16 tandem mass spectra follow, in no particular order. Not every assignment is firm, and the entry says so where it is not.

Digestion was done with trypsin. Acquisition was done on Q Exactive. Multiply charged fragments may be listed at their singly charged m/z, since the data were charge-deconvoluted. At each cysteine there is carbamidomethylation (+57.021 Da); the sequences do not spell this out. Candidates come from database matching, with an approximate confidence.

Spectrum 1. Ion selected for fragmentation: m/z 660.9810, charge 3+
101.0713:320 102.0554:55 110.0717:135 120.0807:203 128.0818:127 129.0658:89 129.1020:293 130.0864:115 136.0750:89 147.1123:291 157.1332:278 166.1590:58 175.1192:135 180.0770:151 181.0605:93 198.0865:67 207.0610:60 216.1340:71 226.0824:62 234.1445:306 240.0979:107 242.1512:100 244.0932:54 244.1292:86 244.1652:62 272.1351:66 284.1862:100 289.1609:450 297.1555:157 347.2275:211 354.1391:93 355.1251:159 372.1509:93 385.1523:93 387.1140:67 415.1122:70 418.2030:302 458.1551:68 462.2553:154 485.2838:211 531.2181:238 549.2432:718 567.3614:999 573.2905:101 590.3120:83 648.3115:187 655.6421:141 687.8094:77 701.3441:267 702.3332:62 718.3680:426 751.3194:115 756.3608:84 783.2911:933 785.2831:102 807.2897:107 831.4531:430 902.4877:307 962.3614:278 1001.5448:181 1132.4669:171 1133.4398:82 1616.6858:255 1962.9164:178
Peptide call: no confident match

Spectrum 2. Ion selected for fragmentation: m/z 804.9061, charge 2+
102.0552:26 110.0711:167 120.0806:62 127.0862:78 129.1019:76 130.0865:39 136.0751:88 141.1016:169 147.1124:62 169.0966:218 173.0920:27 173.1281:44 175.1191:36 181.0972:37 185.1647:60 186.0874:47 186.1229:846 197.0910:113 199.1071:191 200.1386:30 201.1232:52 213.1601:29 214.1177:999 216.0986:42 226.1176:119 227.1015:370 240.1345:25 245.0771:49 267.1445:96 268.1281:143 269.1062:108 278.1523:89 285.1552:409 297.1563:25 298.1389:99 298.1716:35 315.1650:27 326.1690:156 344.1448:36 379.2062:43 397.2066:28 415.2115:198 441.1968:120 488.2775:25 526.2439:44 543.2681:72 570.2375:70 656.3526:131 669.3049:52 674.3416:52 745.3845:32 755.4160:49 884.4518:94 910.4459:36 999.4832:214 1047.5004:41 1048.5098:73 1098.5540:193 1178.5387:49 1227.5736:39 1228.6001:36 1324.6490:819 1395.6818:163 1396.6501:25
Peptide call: no peptide assigned

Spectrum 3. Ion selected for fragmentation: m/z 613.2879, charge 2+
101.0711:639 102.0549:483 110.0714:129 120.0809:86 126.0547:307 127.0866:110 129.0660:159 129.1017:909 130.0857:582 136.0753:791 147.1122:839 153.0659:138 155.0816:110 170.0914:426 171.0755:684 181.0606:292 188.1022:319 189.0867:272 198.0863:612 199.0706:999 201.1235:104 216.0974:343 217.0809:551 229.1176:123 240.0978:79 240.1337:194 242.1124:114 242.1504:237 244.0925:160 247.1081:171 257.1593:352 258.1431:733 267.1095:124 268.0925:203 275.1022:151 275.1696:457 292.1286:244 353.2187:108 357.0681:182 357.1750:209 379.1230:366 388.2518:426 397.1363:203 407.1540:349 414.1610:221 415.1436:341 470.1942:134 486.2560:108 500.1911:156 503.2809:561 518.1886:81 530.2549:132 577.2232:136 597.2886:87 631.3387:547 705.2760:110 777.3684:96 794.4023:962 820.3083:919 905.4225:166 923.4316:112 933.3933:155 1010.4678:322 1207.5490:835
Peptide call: QSSGSFELDQK
Match confidence: highly likely
PTMs: none | Backbone bonds with an ion: 5 of 10 | Order not fixed by the main ion series: Q1-S2, G4-E7, L8-D9
Annotated peaks:
147.11 → y1
275.17 → y2
503.28 → y4
923.43 → y8
1010.47 → y9
216.10 → b2
129.10 → y1-H2O
130.09 → y1-NH3
257.16 → y2-H2O
258.14 → y2-NH3
486.26 → y4-NH3
905.42 → y8-H2O
198.09 → b2-H2O
199.07 → b2-NH3
577.22 → b6-NH3
705.28 → b7-H2O
933.39 → b9-H2O
101.07 → a1
188.10 → a2
292.13 → internal GSF
357.18 → internal LDQ
102.05 → Imm-E
120.08 → Imm-F

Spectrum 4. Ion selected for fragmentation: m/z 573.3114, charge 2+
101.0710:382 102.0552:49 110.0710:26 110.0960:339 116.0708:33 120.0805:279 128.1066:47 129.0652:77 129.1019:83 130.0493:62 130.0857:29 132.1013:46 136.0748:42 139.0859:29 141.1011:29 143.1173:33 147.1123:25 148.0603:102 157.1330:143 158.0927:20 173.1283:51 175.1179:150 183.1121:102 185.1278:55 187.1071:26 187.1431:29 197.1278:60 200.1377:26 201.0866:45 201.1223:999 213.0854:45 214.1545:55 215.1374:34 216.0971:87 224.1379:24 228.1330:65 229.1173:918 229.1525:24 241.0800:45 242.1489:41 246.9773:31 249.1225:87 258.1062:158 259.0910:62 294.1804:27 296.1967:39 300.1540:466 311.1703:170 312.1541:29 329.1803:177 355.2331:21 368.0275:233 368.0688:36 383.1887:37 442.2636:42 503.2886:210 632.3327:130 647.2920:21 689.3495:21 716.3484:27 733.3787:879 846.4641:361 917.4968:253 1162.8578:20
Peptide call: EVATLTGGELR
Match confidence: less likely
Lower-ranked matches: EVALTTGGELR - less likely
Annotated peaks (top candidate):
175.12 → y1
632.33 → y6
846.46 → y8
917.50 → y9
229.12 → b2
300.15 → b3
158.09 → y1-NH3
383.19 → b4-H2O
102.06 → a1
201.12 → a2
187.14 → internal TL-CO
197.13 → internal TL-H2O
215.14 → internal TL
216.10 → internal TGG
329.18 → internal LTGG

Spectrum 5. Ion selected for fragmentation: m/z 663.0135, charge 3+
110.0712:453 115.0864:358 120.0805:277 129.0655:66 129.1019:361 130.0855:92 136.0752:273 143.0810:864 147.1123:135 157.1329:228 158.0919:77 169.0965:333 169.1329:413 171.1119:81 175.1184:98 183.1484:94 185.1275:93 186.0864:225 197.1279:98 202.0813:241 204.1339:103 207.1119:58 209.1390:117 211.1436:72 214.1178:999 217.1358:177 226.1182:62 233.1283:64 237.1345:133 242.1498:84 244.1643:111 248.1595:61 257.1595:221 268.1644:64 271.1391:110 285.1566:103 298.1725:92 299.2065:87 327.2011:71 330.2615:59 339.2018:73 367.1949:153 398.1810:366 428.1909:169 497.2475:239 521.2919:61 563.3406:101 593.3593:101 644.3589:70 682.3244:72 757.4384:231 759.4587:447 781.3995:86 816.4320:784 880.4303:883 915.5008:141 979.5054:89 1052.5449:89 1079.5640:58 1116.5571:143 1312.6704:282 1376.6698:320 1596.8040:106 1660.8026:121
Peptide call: unassigned

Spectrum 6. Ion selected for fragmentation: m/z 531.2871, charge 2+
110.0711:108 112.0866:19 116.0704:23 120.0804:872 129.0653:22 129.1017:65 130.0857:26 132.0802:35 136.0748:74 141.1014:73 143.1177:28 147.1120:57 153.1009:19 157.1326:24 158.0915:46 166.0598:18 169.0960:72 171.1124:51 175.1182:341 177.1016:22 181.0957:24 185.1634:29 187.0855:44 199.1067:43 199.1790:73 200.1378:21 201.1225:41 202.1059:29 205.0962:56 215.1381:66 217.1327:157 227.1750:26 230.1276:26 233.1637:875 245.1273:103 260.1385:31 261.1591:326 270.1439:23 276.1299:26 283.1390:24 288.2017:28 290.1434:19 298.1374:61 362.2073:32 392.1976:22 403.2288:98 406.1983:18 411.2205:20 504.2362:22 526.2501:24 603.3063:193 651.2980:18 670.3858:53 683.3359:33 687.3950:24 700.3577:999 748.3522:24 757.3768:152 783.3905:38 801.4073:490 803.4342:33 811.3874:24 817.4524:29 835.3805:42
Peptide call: FITPAELDR
Match confidence: more likely than not
Annotated peaks:
175.12 → y1
290.14 → y2
403.23 → y3
603.31 → y5
700.36 → y6
801.41 → y7
261.16 → b2
362.21 → b3
158.09 → y1-NH3
683.34 → y6-NH3
783.39 → y7-H2O
392.20 → y7-H2O^2
233.16 → a2
141.10 → internal PA-CO
169.10 → internal PA
171.11 → internal TP-CO
181.10 → internal TP-H2O
199.11 → internal TP
215.14 → internal IT
270.14 → internal TPA
298.14 → internal PAE
411.22 → internal PAEL
526.25 → internal PAELD
112.09 → Imm-R-NH3
120.08 → Imm-F

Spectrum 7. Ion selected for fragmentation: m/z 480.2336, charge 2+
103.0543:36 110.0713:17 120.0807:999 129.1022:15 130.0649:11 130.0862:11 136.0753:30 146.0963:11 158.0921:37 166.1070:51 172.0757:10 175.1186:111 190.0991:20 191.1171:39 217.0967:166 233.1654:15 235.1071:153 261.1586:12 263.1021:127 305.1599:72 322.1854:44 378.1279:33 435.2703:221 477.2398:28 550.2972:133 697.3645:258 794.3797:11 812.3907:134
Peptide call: FDFDIFR
Match confidence: almost certain
PTMs: none | Backbone bonds with an ion: 6 of 6 | Order not fixed by the main ion series: none
Annotated peaks:
175.12 → y1
322.19 → y2
435.27 → y3
550.30 → y4
697.36 → y5
812.39 → y6
263.10 → b2
158.09 → y1-NH3
305.16 → y2-NH3
794.38 → y6-H2O
235.11 → a2
233.17 → internal IF-CO
261.16 → internal IF
378.13 → internal DFD
120.08 → Imm-F

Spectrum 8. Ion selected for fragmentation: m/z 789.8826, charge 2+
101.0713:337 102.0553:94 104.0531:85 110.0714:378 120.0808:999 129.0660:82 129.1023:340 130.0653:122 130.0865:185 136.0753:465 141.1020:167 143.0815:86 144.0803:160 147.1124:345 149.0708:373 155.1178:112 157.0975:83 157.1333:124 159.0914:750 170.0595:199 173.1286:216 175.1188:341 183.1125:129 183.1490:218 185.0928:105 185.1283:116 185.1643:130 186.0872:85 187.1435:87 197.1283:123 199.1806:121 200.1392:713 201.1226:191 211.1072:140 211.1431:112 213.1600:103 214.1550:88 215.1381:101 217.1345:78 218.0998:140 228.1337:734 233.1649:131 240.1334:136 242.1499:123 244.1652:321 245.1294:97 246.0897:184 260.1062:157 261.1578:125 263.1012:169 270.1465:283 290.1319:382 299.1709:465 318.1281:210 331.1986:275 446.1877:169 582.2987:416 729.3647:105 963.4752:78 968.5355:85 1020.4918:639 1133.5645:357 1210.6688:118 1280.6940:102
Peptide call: not identified

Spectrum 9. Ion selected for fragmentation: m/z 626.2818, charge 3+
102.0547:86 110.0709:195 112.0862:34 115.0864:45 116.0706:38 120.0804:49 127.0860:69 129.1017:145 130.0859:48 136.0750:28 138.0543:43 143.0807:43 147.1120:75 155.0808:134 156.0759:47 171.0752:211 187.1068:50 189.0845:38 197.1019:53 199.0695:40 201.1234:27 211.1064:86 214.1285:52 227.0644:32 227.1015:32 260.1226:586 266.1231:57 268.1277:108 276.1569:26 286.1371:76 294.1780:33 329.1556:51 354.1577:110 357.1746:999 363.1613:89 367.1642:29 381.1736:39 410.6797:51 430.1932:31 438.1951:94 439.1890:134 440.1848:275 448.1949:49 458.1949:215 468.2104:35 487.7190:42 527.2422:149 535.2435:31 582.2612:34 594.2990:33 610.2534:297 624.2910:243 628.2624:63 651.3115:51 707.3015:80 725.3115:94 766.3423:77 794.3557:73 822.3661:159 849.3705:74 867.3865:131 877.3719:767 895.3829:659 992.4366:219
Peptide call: unassigned

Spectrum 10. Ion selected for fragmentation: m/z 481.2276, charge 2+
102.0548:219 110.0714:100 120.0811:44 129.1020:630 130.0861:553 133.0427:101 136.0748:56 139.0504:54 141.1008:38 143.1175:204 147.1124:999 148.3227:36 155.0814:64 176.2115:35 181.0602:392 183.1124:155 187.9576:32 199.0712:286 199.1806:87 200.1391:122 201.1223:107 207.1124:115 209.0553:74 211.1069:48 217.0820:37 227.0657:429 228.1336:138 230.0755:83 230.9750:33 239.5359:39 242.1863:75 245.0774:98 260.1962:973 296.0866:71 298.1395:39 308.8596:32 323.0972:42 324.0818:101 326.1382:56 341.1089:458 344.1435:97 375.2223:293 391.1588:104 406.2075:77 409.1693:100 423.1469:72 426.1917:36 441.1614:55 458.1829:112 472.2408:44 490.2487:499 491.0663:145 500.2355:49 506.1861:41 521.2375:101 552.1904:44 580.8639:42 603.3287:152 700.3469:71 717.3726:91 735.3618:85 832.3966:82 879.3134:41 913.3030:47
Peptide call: EDNLDDIK
Match confidence: almost certain
PTMs: none | Backbone bonds with an ion: 7 of 7 | Order not fixed by the main ion series: none
Annotated peaks:
147.11 → y1
260.20 → y2
375.22 → y3
490.25 → y4
603.33 → y5
717.37 → y6
832.40 → y7
245.08 → b2
129.10 → y1-H2O
130.09 → y1-NH3
242.19 → y2-H2O
472.24 → y4-H2O
700.35 → y6-NH3
227.07 → b2-H2O
341.11 → b3-H2O
102.05 → a1
217.08 → a2
200.14 → internal NL-CO
228.13 → internal NL
230.08 → internal DN
344.14 → internal LDD
458.18 → internal DNLD

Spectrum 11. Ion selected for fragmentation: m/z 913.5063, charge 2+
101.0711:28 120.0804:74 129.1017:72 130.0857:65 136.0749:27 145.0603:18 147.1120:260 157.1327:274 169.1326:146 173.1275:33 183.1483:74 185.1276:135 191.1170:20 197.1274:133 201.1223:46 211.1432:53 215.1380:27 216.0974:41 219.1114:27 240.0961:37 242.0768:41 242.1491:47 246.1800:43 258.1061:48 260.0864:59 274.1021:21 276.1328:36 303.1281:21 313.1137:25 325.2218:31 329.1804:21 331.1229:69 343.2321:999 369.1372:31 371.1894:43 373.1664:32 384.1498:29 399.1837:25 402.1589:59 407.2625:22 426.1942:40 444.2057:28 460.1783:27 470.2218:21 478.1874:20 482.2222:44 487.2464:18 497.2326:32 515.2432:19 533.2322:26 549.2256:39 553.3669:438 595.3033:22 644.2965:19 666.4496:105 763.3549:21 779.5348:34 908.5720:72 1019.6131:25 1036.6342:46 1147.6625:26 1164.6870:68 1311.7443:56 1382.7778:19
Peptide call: unknown

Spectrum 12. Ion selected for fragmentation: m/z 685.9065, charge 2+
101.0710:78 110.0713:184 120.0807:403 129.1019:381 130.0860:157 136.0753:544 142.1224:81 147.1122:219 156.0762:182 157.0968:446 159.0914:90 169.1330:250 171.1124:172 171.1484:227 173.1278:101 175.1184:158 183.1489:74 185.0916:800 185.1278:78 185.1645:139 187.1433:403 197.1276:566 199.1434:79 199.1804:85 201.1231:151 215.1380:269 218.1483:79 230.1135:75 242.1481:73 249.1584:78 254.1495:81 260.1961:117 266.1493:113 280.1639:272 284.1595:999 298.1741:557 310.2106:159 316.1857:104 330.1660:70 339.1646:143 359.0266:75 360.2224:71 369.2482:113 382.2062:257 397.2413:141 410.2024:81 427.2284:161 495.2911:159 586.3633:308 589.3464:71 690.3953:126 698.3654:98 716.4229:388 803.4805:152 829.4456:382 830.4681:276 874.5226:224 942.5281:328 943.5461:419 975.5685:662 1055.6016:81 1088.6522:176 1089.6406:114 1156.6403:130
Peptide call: LTTILNEINALR
Match confidence: more likely than not
Annotated peaks:
175.12 → y1
586.36 → y5
829.45 → y7
942.53 → y8
1055.60 → y9
215.14 → b2
316.19 → b3
197.13 → b2-H2O
298.17 → b3-H2O
187.14 → a2

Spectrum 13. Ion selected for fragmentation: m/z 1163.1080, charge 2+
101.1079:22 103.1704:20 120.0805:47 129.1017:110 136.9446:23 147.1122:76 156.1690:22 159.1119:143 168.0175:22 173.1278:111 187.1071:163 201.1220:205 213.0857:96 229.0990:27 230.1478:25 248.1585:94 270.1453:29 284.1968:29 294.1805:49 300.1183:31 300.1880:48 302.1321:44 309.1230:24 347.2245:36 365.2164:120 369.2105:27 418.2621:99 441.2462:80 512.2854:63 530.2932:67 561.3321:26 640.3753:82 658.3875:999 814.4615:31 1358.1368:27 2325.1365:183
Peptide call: SVISPDPMLETNQVGVPPVFAK
Match confidence: highly likely
PTMs: none | Backbone bonds with an ion: 6 of 21 | Protein match: DNA-directed RNA polymerase subunit (DASC09_052230, A0AAV5QST7) | Order not fixed by the main ion series: S1-V2, S4-V16, P18-V19, F20-A21
Annotated peaks:
147.11 → y1
365.22 → y3
561.33 → y5
658.39 → y6
187.11 → b2
300.19 → b3
129.10 → y1-H2O
201.12 → y2-NH3
369.21 → b4-H2O
159.11 → a2
213.09 → internal PD
229.10 → internal PM
294.18 → internal VPP
300.12 → internal SPD
441.25 → internal PPVF
512.29 → internal PPVFA
101.11 → Imm-K
120.08 → Imm-F

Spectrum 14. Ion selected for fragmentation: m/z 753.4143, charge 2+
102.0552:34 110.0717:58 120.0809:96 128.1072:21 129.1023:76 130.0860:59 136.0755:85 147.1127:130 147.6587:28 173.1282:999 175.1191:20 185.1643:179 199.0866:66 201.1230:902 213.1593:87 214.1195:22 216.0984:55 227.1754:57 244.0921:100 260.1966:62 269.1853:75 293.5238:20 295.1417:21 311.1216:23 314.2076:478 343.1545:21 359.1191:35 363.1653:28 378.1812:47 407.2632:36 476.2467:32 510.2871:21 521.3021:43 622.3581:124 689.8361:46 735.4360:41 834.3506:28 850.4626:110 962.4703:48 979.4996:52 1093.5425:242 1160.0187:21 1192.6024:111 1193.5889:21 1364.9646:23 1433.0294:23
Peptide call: no peptide assigned

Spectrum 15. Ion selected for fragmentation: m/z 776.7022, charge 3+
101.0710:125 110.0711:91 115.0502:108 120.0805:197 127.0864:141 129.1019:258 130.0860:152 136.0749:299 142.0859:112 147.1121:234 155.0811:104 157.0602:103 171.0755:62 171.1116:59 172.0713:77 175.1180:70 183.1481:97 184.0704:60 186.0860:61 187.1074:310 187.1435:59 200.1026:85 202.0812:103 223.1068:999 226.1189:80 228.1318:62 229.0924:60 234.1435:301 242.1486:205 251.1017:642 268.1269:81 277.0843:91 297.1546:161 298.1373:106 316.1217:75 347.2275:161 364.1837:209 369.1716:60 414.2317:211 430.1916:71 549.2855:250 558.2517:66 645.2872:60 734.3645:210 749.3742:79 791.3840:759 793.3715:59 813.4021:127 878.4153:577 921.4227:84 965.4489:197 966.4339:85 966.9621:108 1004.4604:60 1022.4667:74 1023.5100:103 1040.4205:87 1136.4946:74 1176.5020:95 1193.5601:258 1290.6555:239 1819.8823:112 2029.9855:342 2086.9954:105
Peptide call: none found

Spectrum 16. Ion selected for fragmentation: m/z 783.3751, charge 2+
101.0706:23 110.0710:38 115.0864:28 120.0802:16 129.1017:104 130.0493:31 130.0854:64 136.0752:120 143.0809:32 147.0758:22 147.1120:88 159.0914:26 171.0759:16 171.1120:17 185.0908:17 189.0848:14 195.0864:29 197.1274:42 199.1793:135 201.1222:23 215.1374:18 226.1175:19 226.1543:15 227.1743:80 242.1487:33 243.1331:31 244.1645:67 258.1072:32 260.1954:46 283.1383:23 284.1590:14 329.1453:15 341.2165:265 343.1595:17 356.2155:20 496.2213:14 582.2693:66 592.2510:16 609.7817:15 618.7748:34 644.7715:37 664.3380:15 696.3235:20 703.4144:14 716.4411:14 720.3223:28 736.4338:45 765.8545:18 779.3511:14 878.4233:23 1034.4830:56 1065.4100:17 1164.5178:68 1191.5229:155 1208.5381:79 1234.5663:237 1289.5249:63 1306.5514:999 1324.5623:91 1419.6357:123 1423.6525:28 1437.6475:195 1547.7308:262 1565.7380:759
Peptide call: none found